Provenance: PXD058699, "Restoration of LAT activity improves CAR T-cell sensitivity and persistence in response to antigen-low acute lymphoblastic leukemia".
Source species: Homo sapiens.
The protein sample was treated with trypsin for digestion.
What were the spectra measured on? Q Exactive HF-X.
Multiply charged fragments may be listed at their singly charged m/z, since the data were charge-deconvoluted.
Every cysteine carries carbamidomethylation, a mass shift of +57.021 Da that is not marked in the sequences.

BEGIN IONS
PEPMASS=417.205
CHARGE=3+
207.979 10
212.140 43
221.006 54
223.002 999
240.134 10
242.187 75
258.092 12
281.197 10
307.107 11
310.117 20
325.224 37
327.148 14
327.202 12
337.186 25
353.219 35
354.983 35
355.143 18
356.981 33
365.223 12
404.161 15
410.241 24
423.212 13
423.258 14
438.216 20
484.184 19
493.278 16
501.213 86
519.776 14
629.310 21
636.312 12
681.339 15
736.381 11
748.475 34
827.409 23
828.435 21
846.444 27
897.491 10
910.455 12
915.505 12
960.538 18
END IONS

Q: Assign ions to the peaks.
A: b2 at 242.187, y2 at 307.107, b3-H3PO4 at 325.224, PTK internal at 327.202, PPC internal at 355.143, y3 at 404.161, y4-NH3 at 484.184, y4 at 501.213, y9-H3PO4++ at 519.776, y5 at 629.310, PTKPPC internal at 681.339, b7-H3PO4 at 748.475, y7 at 827.409, b7-H2O at 828.435, b7 at 846.444

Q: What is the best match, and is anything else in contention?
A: LKT[Phospho]PTKPPCQ
How sure: confident, 98%
Other candidates: none found

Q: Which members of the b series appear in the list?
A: b2 and b7.